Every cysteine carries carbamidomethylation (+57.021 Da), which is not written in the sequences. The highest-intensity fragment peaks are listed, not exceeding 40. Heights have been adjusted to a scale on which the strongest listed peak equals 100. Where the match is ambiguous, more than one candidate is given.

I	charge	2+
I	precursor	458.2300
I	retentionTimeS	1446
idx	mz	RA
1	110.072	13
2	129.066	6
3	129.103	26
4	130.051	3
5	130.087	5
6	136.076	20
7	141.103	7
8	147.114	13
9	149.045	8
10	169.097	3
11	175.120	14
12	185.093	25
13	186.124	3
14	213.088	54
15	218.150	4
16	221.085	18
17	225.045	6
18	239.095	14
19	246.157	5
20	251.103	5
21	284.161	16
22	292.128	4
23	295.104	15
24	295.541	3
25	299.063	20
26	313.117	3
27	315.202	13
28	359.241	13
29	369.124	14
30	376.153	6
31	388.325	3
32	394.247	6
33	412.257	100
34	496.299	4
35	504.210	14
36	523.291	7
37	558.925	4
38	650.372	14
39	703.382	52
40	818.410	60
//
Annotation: {"147.114": "y1 +K", "218.150": "y2 +A", "315.202": "y3 +P", "412.257": "y4 +P", "703.382": "y6 +YQ", "818.410": "y7 +D", "213.088": "b2 +PD", "376.153": "b3 +Y", "504.210": "b4 +Q", "129.103": "y1-H2O", "130.087": "y1-NH3", "394.247": "y4-H2O", "523.291": "y5-NH3", "185.093": "a2", "141.103": "PA-CO internal", "169.097": "PA internal", "292.128": "YQ internal", "136.076": "imm(Y)"}
Leading candidate: PDYQPPAK (confidence 90%)
PTMs: none
Cleavages seen: 7 of 7
Protein's organism: Homo sapiens
Measured neutral mass: 914.445 Da

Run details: In terms of species, the sample is from Homo sapiens. Fragmentation used: HCD.